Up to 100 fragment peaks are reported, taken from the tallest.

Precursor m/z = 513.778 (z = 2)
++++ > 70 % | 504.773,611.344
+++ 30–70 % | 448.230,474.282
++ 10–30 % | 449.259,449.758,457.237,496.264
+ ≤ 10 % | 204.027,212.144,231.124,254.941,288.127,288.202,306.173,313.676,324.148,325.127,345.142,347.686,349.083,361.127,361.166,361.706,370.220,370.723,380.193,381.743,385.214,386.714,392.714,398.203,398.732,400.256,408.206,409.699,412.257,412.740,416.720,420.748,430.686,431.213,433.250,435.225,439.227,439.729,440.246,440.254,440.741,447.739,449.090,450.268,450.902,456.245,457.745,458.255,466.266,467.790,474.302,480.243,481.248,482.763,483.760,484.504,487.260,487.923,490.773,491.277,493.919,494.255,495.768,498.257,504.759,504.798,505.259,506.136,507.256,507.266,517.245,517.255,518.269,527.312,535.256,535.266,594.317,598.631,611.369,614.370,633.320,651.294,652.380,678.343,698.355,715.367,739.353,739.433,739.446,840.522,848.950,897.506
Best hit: EGTKHWRL
Confidence in the match: 99%
Other contenders: nothing close
Intensity explained: 60%
Bond coverage: 7 of 7
Source protein: Ribosomal oxygenase 2 (Riox2, Q8CD15)
Location: 191-198
Protein's organism: Mus musculus
Order not fixed by the main ion series: none
What each peak is: {"288.202": "y(2)", "306.173": "y(4)^2", "324.148": "int(HW)", "361.706": "y(5)-NH3^2", "370.220": "y(5)^2", "398.203": "b(4)-H2O", "420.748": "y(6)^2", "439.227": "b(7)-H2O^2", "440.254": "y(7)-H2O^2", "440.741": "y(7)-NH3^2", "448.230": "b(7)^2", "449.259": "y(7)^2", "474.282": "y(3)", "504.773": "prec-H2O^2", "505.259": "prec-NH3^2", "535.266": "b(5)-H2O", "594.317": "y(4)-NH3", "611.344": "y(4)", "739.353": "b(6)", "739.433": "y(5)", "897.506": "y(7)"}

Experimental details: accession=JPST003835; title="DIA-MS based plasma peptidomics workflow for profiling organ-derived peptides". The biological source of the sample is Mus musculus. Conditions of this sample: material: plasma; extract: endogenous peptide extract. These are peptides measured without any protease digest. Instrument | timsTOF HT.